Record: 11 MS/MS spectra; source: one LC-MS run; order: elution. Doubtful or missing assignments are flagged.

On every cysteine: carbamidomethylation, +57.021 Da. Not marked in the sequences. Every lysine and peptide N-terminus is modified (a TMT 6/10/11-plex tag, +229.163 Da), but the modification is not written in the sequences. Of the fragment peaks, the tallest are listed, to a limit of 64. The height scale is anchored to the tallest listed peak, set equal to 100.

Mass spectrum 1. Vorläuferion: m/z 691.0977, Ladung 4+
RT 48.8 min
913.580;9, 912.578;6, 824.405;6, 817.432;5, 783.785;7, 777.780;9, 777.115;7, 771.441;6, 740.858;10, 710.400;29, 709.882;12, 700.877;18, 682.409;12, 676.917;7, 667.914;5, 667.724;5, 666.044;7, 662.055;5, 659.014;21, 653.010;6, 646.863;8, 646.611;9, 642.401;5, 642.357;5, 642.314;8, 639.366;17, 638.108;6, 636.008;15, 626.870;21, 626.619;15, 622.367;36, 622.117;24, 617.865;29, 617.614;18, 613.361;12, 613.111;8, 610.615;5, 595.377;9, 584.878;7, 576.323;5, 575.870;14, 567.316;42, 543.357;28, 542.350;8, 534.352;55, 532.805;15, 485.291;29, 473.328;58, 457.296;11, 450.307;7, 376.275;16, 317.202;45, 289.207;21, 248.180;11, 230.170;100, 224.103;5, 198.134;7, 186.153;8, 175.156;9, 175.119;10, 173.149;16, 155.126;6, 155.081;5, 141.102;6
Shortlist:
1) SPAPGAPTRS(ph)PS(ph)TPAKS(ph)PK - tentative
2) SPAPGAPTRS(ph)PST(ph)PAKS(ph)PK - tentative
Observed mass: 2760.362 Da
Fragment ions (best match): intact tag 230.170 | a1 289.207 | b1 317.202 | y1 376.275 | y4-H3PO4 2+ 450.307 | a3 457.296 | y2 473.328 | b3 485.291 | b9 2+ 532.805 | y6-H3PO4 2+ 534.352 | y3-H3PO4 542.350 | b10-H3PO4 2+ 567.316 | y7-H3PO4 2+ 584.878 | b5 639.366 | a6 682.409 | b6 710.400

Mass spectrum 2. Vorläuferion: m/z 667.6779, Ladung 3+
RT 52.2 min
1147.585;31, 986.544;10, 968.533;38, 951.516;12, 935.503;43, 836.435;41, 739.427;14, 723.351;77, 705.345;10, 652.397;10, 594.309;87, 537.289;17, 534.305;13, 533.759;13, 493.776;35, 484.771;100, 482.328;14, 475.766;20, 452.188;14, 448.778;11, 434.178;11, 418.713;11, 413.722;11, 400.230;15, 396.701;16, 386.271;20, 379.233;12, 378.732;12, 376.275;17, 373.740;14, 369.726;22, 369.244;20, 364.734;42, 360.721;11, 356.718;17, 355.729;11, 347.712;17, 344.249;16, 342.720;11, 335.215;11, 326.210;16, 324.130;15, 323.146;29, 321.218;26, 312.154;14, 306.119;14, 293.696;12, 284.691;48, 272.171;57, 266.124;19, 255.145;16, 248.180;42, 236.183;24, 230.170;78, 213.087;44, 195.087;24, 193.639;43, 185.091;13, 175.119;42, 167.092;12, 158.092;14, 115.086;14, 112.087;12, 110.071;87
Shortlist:
1) RLSTS(ph)PDVIQ(deam)GHQPR - fairly confident
Error: +3.8 ppm
Observed mass: 2000.012 Da
Order not fixed by the main ion series: L2-S3, T4-S5, P6-D7
Fragment ions: immonium H 110.071 | immonium R-NH3 112.087 | y1-NH3 158.092 | internal GH-CO 167.092 | y1 175.119 | internal PD-CO 185.091 | b1 2+ 193.639 | internal GH 195.087 | internal PD 213.087 | intact tag 230.170 | y2-NH3 255.145 | internal HQ 266.124 | y2 272.171 | b3-H2O 2+ 284.691 | b3 2+ 293.696 | internal PDV 312.154 | internal GHQ 323.146 | internal Q(deam)GH 324.130 | b4-H2O 2+ 335.215 | b5-H3PO4 2+ 378.732 | b1 386.271 | y3 400.230 | b5-H2O 2+ 418.713 | internal Q(deam)GHQ 452.188 | b2-NH3 482.328 | b7-H3PO4 2+ 484.771 | b7 2+ 533.759 | b8-H3PO4 2+ 534.305 | y4 537.289 | y5 594.309 | y6 723.351 | y7 836.435 | y8 935.503 | b7-H3PO4 968.533 | y10 1147.585

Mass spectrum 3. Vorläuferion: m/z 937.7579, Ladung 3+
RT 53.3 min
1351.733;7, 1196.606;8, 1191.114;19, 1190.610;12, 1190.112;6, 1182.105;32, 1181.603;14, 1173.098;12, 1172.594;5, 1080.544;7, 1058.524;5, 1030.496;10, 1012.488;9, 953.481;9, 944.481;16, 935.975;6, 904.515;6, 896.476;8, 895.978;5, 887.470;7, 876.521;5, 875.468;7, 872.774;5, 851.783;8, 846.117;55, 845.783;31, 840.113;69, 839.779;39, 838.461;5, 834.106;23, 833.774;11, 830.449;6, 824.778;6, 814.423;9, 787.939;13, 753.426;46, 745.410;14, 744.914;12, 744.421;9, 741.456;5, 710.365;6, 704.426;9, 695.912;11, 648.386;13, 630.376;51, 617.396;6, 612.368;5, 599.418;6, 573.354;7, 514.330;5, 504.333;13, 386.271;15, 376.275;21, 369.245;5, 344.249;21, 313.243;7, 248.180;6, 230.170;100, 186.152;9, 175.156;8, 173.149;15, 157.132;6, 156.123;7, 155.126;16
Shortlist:
1) RQINYKEDS(ph)ES(ph)DGS(ph)QK - confident
Error: -0.6 ppm
Observed mass: 2810.252 Da
Order not fixed by the main ion series: I3-N4, K6-E7, S9-S14
Fragment ions: intact tag 230.170 | y1 376.275 | b1 386.271 | y2 504.333 | b2 514.330 | y3-H3PO4 573.354 | a3 599.418 | y4-H3PO4 630.376 | b7 2+ 695.912 | b4 741.456 | b8-H2O 2+ 744.421 | b8-NH3 2+ 744.914 | y5-H3PO4 745.410 | b8 2+ 753.426 | b9-H3PO4 2+ 787.939 | a5 876.521 | b5 904.515

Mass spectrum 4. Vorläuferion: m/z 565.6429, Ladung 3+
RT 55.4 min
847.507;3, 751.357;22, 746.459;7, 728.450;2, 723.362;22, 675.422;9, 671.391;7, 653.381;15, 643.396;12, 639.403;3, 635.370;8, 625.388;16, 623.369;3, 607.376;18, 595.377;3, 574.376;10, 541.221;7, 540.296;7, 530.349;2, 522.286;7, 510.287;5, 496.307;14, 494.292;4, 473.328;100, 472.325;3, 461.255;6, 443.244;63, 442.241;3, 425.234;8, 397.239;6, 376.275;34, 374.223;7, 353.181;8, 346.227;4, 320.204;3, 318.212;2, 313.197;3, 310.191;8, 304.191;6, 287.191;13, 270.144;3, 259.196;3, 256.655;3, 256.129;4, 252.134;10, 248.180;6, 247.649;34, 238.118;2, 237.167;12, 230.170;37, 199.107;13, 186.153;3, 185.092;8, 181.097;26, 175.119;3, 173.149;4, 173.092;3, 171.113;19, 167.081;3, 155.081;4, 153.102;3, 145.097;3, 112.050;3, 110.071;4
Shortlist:
1) GSS(ph)PLPTATTPK - confident
Error: +0.7 ppm
Observed mass: 1693.907 Da
Order not fixed by the main ion series: P4-L5
Fragment ions: internal TA-CO 145.097 | internal TA-H2O 155.081 | internal PT-CO 171.113 | internal TA 173.092 | internal PT-H2O 181.097 | internal PT 199.107 | intact tag 230.170 | y2 2+ 237.167 | internal PTA-H2O 252.134 | a1 259.196 | internal PTA 270.144 | b1 287.191 | a2 346.227 | b2 374.223 | y1 376.275 | b3-H3PO4 443.244 | y2 473.328 | b4-H3PO4 540.296 | b3 541.221 | y3 574.376 | b5-H3PO4 653.381 | y4 675.422 | a5 723.362 | y5-H2O 728.450 | y5 746.459 | b5 751.357 | y6 847.507

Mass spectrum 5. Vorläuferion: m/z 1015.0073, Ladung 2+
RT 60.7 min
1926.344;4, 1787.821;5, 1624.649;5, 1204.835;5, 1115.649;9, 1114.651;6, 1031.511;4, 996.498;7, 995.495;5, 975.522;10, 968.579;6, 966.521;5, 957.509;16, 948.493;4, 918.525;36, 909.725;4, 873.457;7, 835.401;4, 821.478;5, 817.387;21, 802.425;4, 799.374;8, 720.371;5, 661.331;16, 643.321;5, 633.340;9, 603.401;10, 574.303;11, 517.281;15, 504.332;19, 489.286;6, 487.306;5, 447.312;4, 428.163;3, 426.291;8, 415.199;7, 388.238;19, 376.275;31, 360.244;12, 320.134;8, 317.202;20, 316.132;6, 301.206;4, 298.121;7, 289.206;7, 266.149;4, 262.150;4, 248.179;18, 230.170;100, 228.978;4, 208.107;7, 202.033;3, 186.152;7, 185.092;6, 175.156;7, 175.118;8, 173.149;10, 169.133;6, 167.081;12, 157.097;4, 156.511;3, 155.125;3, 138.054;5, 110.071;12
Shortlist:
1) SAQ(deam)GS(ph)SSPVPSMVQK - fairly confident
Error: -0.2 ppm
Observed mass: 2028.000 Da
Order not fixed by the main ion series: S5-S7, P8-V9, S11-M12
Fragment ions: intact tag 230.170 | a1 289.206 | internal PSM-H2O 298.121 | internal PSM 316.132 | b1 317.202 | a2 360.244 | y1 376.275 | b2 388.238 | internal VPSM 415.199 | y2-NH3 487.306 | a3 489.286 | y2 504.332 | b3 517.281 | b4 574.303 | y3 603.401 | b5-H3PO4 643.321 | b7-H3PO4 817.387 | y5 821.478 | y6 918.525 | y8 1114.651

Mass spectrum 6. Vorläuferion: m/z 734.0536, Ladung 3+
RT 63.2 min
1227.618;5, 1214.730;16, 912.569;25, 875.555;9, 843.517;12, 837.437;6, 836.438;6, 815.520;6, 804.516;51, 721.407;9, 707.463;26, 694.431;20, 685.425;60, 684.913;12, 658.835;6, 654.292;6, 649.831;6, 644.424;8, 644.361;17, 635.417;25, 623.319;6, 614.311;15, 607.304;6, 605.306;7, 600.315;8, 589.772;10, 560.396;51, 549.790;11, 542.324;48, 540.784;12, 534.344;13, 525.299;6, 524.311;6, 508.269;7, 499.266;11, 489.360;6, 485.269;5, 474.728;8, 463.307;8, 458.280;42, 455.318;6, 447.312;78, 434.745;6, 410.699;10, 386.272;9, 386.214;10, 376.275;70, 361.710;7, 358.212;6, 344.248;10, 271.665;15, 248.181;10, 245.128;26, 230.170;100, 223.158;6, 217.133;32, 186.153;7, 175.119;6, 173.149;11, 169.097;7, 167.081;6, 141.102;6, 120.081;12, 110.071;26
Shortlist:
1) RSS(ph)PTQETQAPFIAK via the M+1 peak - fairly confident
2) RS(ph)SPTQETQAPFIAK via the M+1 peak - doubtful
Observed mass: 2199.139 Da (M+1 peak)
Order not fixed by the main ion series: S2-Q9
Fragment ions (best match): immonium F 120.081 | intact tag 230.170 | b3-H3PO4 2+ 271.665 | internal PFI 358.212 | y1 376.275 | b1 386.272 | b5-H2O 2+ 410.699 | b6-H3PO4 2+ 434.745 | y2 447.312 | b6-H2O 2+ 474.728 | b7-H3PO4 2+ 499.266 | b3-H3PO4 542.324 | b8-H3PO4 2+ 549.790 | y3 560.396 | b8-H2O 2+ 589.772 | y14 3+ 605.306 | b9-NH3 2+ 654.292 | y4 707.463 | y5 804.516 | y6 875.555

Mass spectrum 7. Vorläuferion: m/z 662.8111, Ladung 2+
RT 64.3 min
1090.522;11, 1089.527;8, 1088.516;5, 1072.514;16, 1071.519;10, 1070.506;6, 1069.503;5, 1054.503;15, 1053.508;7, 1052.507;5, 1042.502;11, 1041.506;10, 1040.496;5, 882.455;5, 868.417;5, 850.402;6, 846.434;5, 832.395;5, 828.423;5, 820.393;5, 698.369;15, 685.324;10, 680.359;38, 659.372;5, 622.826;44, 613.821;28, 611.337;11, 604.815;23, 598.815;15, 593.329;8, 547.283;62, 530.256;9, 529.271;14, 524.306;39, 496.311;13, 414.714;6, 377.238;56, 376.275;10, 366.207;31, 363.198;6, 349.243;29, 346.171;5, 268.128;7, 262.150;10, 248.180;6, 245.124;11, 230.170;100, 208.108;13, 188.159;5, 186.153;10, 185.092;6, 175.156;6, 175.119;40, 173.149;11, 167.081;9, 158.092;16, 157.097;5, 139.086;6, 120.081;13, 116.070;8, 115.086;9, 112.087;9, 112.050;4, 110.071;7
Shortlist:
1) FFSS(ph)PSTSR - confident
Error: +1.0 ppm
Observed mass: 1323.608 Da
Order not fixed by the main ion series: P5-S6
Fragment ions: immonium R-NH3 112.087 | immonium F 120.081 | internal PS-CO 157.097 | y1-NH3 158.092 | internal PS-H2O 167.081 | y1 175.119 | internal PS 185.092 | intact tag 230.170 | y2-NH3 245.124 | y2 262.150 | y3-NH3 346.171 | a1 349.243 | y3 363.198 | b1 377.238 | a2 496.311 | b2 524.306 | y5-H2O 529.271 | y5-NH3 530.256 | y5 547.283 | b3-H2O 593.329 | b3 611.337 | prec-H3PO4 2+ 613.821 | b4-H3PO4 680.359 | y8-H3PO4 850.402

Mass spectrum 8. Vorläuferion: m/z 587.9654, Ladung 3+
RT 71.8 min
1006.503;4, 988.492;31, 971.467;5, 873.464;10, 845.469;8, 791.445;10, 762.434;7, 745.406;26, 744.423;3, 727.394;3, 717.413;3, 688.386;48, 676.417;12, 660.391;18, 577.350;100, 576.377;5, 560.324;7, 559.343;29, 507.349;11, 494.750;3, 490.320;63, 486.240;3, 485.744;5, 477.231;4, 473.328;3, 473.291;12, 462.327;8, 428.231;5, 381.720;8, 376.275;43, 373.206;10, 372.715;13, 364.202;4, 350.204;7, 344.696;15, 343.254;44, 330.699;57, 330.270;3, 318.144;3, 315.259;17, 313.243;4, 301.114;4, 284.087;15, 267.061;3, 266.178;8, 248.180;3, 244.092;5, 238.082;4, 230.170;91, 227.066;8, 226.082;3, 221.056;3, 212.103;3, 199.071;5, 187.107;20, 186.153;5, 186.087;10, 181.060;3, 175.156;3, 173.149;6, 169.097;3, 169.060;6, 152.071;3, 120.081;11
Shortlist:
1) LFS(ph)QGQDVSNK via the M+1 peak - tentative
Observed mass: 1760.874 Da (M+1 peak)
Fragment ions: immonium F 120.081 | intact tag 230.170 | internal GQD 301.114 | a1 315.259 | b1 343.254 | y1 376.275 | a2 462.327 | y2-NH3 473.291 | b2 490.320 | b3-H3PO4 559.343 | y3-NH3 560.324 | y3 577.350 | y4 676.417 | b5-H3PO4 744.423 | y5 791.445

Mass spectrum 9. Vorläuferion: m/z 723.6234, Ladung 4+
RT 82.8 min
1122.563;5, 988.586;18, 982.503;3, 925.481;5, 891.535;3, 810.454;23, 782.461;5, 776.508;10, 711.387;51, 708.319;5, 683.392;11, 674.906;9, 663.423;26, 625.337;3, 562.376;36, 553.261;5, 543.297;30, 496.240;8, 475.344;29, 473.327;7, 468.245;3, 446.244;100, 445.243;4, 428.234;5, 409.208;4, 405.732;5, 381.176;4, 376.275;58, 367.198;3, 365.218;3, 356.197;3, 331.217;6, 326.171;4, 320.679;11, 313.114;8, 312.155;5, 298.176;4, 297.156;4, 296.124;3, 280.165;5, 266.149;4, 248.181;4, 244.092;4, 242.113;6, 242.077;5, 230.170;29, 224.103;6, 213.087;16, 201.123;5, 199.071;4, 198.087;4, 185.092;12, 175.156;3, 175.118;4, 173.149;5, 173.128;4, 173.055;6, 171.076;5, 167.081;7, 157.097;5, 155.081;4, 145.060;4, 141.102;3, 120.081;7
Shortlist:
1) TDPPAVN(deam)GAS(ph)LGPSISEPDLTSVK - fairly confident
Error: +0.9 ppm
Observed mass: 2890.464 Da
Order not fixed by the main ion series: P4-A5, A9-E17
Fragment ions: internal N(deam)G-CO 145.060 | internal GP 155.081 | internal PS-CO 157.097 | internal PS-H2O 167.081 | internal N(deam)G 173.055 | internal SI-CO 173.128 | internal PS 185.092 | internal SI 201.123 | internal DP 213.087 | internal GPS-H2O 224.103 | intact tag 230.170 | internal GPS 242.113 | internal N(deam)GA 244.092 | internal PPA 266.149 | internal PSI-H2O 280.165 | internal PSI 298.176 | internal PDL 326.171 | b1 331.217 | internal PPAV 365.218 | y1 376.275 | internal DPPA 381.176 | b2-H2O 428.234 | b2 446.244 | y2 475.344 | b3 543.297 | y3 562.376 | y4 663.423 | a5 683.392 | b5 711.387 | y5 776.508 | a6 782.461 | b6 810.454 | y6 891.535 | b7 925.481 | b8 982.503 | y7 988.586 | b10-H3PO4 1122.563

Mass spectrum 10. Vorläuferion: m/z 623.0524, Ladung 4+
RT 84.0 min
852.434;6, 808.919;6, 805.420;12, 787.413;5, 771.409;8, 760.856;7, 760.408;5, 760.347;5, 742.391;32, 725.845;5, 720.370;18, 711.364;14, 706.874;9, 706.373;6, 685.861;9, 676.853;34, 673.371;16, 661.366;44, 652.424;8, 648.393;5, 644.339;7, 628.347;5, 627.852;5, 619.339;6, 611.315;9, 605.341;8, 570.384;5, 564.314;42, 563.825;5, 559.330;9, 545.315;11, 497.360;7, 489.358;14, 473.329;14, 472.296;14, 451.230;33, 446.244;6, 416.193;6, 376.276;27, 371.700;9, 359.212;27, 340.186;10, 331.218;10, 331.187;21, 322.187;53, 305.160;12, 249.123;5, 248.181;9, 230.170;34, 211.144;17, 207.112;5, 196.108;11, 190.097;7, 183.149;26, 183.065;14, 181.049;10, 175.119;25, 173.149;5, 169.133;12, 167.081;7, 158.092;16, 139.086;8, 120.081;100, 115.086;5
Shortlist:
1) ELSNSPLREN(deam)S(ph)FGSPLEFR - leaning
Observed mass: 2488.180 Da
Fragment ions: immonium F 120.081 | y1-NH3 158.092 | y1 175.119 | internal PL-CO 183.149 | internal PL 211.144 | intact tag 230.170 | y2-NH3 305.160 | y2 322.187 | y5 2+ 331.187 | a1 331.218 | internal PLE 340.186 | b1 359.212 | y3 451.230 | b2 472.296 | b3 559.330 | b8 2+ 563.825 | y4 564.314 | internal PLREN(deam) 611.315 | b9-H2O 2+ 619.339 | b9 2+ 628.347 | y5-NH3 644.339 | y5 661.366 | b4 673.371 | b10-H2O 2+ 676.853 | b10 2+ 685.861 | b11-H3PO4 2+ 720.370 | b5-H2O 742.391 | b5 760.408 | y7-H2O 787.413 | y7 805.420

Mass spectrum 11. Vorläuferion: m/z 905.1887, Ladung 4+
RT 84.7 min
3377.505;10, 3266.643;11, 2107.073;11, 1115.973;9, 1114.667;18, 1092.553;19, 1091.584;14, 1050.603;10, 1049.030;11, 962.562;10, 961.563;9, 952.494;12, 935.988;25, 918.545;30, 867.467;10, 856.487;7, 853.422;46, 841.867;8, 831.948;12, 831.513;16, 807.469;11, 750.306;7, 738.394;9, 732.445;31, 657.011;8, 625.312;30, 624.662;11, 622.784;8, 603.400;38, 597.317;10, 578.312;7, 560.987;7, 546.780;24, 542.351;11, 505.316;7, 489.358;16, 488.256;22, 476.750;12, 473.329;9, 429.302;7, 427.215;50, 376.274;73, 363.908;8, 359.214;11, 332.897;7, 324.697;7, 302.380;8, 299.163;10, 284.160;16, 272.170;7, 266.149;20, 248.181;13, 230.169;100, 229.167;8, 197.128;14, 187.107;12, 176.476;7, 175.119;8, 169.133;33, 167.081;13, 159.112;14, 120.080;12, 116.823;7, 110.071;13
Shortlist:
1) EEHLDVAS(ph)PDKAS(ph)S(ph)PELPVSVENIK - confident
Error: -1.9 ppm
Observed mass: 3616.726 Da
Order not fixed by the main ion series: A7-L17, P18-V19
Fragment ions: immonium H 110.071 | internal VS-CO 159.112 | internal PV-CO 169.133 | internal VS 187.107 | internal PV 197.128 | intact tag 230.169 | internal PVS-H2O 266.149 | internal PVS 284.160 | b1 359.214 | y1 376.274 | b5 2+ 427.215 | internal KA 429.302 | b6 2+ 476.750 | b2 488.256 | y2 489.358 | b8-H3PO4 2+ 546.780 | a3 597.317 | y3 603.400 | b3 625.312 | y4 732.445 | b4 738.394 | y5 831.513 | b5 853.422 | y6 918.545 | b6 952.494 | b8-H3PO4 1092.553 | y8 1114.667

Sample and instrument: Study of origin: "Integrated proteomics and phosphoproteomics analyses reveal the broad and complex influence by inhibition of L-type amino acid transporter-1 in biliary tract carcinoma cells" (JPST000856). Organism of origin: Homo sapiens. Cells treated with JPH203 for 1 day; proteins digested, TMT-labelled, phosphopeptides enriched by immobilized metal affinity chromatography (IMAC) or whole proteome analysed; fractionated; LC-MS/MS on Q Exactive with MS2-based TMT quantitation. Recorded for this sample: strain: HuCCT1; material: biliary tract cancer cells; extract: IMAC phosphopeptide enrichment. Digestion was done with trypsin. Acquisition was done on Q Exactive.